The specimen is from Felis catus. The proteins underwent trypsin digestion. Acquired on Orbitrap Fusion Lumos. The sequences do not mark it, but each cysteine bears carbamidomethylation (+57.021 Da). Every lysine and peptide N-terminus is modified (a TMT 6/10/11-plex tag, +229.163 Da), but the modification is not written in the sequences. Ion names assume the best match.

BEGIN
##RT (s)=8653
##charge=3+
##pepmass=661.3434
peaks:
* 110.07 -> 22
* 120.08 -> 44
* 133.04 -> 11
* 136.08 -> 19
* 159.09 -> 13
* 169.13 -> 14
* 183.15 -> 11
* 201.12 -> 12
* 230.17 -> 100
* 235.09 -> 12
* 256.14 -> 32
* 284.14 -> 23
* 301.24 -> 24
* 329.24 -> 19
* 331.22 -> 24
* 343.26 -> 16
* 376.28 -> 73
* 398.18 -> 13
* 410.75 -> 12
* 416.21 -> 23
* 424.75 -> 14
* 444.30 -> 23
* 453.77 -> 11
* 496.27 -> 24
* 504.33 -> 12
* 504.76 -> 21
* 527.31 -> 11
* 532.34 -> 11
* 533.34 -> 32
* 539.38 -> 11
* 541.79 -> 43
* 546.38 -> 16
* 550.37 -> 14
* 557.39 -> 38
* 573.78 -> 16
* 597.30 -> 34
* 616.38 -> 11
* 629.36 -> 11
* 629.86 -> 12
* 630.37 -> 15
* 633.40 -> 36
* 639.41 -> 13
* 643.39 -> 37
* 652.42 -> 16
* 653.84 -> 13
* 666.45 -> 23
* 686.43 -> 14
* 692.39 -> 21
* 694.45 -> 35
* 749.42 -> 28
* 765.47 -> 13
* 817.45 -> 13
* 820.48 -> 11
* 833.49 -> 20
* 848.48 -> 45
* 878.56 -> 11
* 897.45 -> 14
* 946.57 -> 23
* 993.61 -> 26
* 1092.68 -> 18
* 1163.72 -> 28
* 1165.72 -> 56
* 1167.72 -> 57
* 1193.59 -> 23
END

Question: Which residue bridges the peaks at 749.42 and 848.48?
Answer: Gap: 99.06 | Match: valine (V) | Residue mass: 99.07

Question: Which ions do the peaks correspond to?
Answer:
* 496.27 = b(2) +HE
* 692.39 = b(4) +PV
* 749.42 = b(5) +G
* 848.48 = b(6) +V
* 424.75 = b(6)(2+)
* 504.76 = b(7)(2+) +C
* 1193.59 = b(9) +GQ
* 597.30 = b(9)(2+)
* 653.84 = b(10)(2+) +I
* 398.18 = internal-PWN
* 110.07 = imm(H)
* 120.08 = imm(F)
* 133.04 = imm(C(cam))
* 159.09 = imm(W)
* 230.17 = whole tag

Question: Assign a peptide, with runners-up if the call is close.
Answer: HEPVGVCGQIIPWNF (prob. 0.99)

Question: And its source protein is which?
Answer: Aldehyde dehydrogenase domain-containing protein (ALDH2, A0ABI8ADG5), residues 173 to 187 (not unique: other genes encoding it, 1).

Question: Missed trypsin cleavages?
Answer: None present.

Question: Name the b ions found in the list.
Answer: b2, b4, b5, b6, b7, b9 and b10.

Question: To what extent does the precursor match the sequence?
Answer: Error in ppm: 0.0 (calculated m/z 661.3434).